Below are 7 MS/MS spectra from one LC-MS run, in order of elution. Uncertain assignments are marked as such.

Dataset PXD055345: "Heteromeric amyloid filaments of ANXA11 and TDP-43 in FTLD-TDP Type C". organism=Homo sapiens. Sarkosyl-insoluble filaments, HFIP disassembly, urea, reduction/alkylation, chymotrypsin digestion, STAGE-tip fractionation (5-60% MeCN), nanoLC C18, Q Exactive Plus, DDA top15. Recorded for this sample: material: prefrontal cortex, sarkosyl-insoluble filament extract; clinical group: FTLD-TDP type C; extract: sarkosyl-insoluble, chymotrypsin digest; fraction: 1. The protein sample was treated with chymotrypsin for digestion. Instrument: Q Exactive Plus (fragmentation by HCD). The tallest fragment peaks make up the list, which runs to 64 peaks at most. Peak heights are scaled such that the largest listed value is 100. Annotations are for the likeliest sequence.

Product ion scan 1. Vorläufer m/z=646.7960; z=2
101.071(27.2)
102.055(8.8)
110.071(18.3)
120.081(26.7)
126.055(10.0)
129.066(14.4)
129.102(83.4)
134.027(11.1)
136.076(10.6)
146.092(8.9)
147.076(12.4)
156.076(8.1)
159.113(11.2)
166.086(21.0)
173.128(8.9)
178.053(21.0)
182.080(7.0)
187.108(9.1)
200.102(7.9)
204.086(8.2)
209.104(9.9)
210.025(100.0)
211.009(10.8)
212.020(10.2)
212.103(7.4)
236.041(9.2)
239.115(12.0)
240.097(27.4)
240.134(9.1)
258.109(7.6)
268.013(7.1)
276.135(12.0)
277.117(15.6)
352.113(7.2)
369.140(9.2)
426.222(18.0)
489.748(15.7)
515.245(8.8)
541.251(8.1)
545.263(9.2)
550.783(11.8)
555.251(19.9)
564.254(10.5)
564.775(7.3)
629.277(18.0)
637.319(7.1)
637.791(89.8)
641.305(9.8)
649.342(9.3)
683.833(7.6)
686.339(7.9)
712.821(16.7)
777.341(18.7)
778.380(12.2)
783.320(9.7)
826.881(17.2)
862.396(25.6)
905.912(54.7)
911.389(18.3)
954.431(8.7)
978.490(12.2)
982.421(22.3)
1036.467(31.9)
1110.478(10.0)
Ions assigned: 166.086: y1 +F, 649.342: y5, 778.380: y6 +E, 1036.467: y8 +EE, 564.254: b9²⁺, 276.135: y2-H2O, 277.117: y2-NH3, 239.115: b2-H2O, 240.097: b2-NH3, 369.140: b3-NH3, 783.320: b6-NH3, 911.389: b7-NH3, 982.421: b8-NH3, 1110.478: b9-NH3, 555.251: b9-H2O²⁺, 101.071: a1, 637.791: parent-H2O²⁺, 102.055: imm E, 120.081: imm F
Proposed peptide: QQEEERQAQF
Conf.: 90%
Close rivals: none in contention
Calculated mass: 1291.5793 Da

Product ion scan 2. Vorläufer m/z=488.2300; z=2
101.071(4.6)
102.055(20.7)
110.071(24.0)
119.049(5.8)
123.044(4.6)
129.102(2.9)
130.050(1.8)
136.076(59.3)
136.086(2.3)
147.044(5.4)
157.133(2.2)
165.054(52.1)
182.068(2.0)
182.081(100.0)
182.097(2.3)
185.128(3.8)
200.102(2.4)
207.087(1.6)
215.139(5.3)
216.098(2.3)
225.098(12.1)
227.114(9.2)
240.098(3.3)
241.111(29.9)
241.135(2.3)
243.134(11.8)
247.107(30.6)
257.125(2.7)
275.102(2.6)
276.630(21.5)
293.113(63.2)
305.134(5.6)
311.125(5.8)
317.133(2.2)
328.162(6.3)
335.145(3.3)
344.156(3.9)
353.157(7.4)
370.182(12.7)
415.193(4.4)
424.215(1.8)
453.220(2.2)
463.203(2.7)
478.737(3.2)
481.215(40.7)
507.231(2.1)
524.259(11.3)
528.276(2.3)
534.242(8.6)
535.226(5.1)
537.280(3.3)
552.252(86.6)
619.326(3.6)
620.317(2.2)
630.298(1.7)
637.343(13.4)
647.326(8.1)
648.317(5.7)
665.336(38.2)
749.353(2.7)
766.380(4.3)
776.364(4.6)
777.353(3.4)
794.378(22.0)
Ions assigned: 182.081: y1 +Y, 311.125: y2 +E, 225.098: b2 +HS, 353.157: b3 +Q, 481.215: b4 +Q, 241.111: b4²⁺, 552.252: b5 +A, 276.630: b5²⁺, 665.336: b6 +L, 794.378: b7 +E, 293.113: y2-H2O, 207.087: b2-H2O, 335.145: b3-H2O, 463.203: b4-H2O, 534.242: b5-H2O, 535.226: b5-NH3, 647.326: b6-H2O, 776.364: b7-H2O, 777.353: b7-NH3, 453.220: a4, 524.259: a5, 637.343: a6, 766.380: a7, 157.133: internal AL-CO, 185.128: internal AL, 200.102: internal QA, 215.139: internal LE-CO, 216.098: internal SQ, 243.134: internal LE, 257.125: internal QQ, 328.162: internal QQA, 344.156: internal SQQ, 415.193: internal SQQA, 101.071: imm Q, 102.055: imm E, 110.071: imm H, 136.076: imm Y
Proposed peptide: HSQQALEY
Conf.: 95%
Close rivals: none in contention
Calculated mass: 974.4458 Da

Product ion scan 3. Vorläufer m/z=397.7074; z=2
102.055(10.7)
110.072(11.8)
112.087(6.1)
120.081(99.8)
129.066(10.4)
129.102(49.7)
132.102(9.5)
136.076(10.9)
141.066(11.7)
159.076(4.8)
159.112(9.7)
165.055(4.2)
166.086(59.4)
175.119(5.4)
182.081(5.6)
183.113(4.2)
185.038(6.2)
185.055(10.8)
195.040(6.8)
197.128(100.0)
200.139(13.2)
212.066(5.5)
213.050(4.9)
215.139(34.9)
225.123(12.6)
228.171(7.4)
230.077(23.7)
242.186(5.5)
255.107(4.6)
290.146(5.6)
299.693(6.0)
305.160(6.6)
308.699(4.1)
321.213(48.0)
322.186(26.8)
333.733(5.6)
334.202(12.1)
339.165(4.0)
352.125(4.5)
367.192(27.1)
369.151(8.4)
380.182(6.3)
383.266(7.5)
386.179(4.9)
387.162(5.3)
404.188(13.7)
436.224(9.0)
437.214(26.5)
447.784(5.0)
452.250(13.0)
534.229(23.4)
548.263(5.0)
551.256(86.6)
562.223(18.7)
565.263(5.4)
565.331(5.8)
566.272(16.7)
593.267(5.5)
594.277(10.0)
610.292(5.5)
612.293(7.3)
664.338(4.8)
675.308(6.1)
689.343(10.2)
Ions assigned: 166.086: y1 +F, 452.250: y4 +KGT, 565.331: y5 +L, 230.077: b2 +DN, 212.066: b2-H2O, 213.050: b2-NH3, 612.293: b6-NH3, 120.081: imm F
Proposed peptide: DNLKGTF
Conf.: 60%
Close rivals: none in contention

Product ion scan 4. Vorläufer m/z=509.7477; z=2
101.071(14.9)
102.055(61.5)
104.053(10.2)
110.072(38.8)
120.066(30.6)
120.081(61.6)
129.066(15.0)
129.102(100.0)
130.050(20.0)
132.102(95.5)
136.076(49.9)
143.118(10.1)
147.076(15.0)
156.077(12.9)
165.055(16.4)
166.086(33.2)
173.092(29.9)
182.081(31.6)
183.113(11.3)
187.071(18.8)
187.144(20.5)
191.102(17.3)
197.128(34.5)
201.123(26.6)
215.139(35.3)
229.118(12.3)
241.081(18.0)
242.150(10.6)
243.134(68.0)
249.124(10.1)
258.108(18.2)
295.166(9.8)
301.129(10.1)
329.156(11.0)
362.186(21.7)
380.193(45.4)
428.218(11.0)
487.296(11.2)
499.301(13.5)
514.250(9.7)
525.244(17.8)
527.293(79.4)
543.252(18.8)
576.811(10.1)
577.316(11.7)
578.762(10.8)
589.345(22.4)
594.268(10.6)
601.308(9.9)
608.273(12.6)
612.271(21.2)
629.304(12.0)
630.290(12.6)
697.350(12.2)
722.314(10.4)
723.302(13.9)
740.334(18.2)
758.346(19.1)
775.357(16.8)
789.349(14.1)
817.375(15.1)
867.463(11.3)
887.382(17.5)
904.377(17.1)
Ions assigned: 132.102: y1 +L, 243.134: b2 +EL, 380.193: b3 +H, 543.252: b4 +Y, 630.290: b5 +S, 758.346: b6 +Q, 887.382: b7 +E, 362.186: b3-H2O, 525.244: b4-H2O, 612.271: b5-H2O, 740.334: b6-H2O, 102.055: a1, 215.139: a2, 101.071: imm Q, 110.072: imm H, 136.076: imm Y
Proposed peptide: ELHYSQEL
Conf.: 90%
Close rivals: none in contention
Calculated mass: 1017.4767 Da

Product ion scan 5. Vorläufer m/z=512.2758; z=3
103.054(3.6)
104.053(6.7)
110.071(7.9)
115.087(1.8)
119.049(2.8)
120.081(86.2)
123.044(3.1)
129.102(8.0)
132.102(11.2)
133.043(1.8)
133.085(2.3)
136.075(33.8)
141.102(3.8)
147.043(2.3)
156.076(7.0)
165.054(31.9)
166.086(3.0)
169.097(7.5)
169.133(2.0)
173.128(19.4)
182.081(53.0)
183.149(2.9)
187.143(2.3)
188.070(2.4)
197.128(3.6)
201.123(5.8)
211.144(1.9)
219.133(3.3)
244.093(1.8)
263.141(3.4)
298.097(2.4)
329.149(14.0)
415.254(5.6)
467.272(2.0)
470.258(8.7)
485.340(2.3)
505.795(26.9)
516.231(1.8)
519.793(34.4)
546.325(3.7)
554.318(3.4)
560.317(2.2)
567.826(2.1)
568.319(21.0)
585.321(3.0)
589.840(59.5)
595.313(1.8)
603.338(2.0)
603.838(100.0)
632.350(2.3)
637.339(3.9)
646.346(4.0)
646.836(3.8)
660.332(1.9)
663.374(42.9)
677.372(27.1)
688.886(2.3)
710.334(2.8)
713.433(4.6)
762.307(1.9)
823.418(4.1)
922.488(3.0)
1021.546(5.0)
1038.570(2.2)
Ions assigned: 182.081: y1 +Y, 329.149: y2 +F, 470.258: b10²⁺, 1038.570: b11 +V, 519.793: b11²⁺, 568.319: b12²⁺ +P, 603.838: b13²⁺ +A, 677.372: b14²⁺ +F, 922.488: b10-NH3, 1021.546: b11-NH3, 141.102: internal PA-CO, 169.097: internal PA, 169.133: internal VP-CO, 197.128: internal VP, 120.081: imm F, 136.075: imm Y
Proposed peptide: AERIRAGGAGVPAFY
Conf.: 90%
Close rivals: none in contention
Calculated mass: 1533.8052 Da

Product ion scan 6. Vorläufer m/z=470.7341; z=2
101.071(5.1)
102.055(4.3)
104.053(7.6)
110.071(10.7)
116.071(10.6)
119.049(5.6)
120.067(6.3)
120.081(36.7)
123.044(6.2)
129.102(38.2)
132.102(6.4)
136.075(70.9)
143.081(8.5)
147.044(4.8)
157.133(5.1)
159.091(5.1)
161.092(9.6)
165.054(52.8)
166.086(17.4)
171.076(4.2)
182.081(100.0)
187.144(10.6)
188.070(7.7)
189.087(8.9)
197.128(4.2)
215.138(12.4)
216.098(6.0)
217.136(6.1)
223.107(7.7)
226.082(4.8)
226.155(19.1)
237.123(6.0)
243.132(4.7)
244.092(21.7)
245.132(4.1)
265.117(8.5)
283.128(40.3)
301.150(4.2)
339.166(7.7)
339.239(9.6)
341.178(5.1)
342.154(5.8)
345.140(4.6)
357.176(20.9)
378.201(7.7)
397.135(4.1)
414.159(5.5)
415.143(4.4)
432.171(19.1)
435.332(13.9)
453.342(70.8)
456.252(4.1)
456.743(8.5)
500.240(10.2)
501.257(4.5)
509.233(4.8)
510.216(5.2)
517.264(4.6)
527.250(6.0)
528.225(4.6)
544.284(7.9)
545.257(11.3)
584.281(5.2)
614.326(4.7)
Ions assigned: 182.081: y1 +Y, 283.128: y2 +T, 189.087: b2 +ST, 432.171: b4 +NE, 545.257: b5 +L, 265.117: y2-H2O, 378.201: y3-H2O, 171.076: b2-H2O, 414.159: b4-H2O, 415.143: b4-NH3, 527.250: b5-H2O, 528.225: b5-NH3, 161.092: a2, 517.264: a5, 339.166: internal NEL-H2O, 345.140: internal TNE, 357.176: internal NEL, 102.055: imm E, 136.075: imm Y
Proposed peptide: STNELLTY
Conf.: 95%
Close rivals: none in contention
Calculated mass: 939.4549 Da

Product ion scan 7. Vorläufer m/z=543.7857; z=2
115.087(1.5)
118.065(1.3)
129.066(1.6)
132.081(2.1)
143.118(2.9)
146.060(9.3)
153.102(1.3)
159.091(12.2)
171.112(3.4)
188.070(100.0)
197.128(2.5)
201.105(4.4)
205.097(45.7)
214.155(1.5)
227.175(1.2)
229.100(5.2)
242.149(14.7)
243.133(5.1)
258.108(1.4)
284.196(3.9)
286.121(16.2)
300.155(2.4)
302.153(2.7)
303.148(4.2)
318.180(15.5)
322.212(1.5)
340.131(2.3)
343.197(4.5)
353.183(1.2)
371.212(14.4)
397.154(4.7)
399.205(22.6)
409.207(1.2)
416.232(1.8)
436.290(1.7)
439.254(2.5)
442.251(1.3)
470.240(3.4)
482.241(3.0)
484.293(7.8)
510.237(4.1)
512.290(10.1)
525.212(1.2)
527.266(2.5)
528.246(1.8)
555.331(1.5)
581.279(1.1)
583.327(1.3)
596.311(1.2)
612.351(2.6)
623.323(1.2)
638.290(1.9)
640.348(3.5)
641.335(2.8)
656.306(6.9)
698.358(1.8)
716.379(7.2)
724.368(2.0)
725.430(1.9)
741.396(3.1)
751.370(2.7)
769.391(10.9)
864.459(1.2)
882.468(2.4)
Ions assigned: 205.097: y1 +W, 318.180: y2 +L, 716.379: y6, 129.066: b2 +AG, 242.149: b3 +L, 656.306: b7, 769.391: b8 +L, 882.468: b9 +L, 353.183: b4-H2O, 581.279: b6-H2O, 638.290: b7-H2O, 864.459: b9-H2O, 214.155: a3, 741.396: a8, 284.196: internal GLL, 286.121: internal PMG, 300.155: internal GLE, 302.153: internal MGL, 399.205: internal PMGL, 512.290: internal PMGLL, 159.091: imm W
Proposed peptide: AGLEPMGLLW
Conf.: 95%
Close rivals: none in contention
Calculated mass: 1085.5580 Da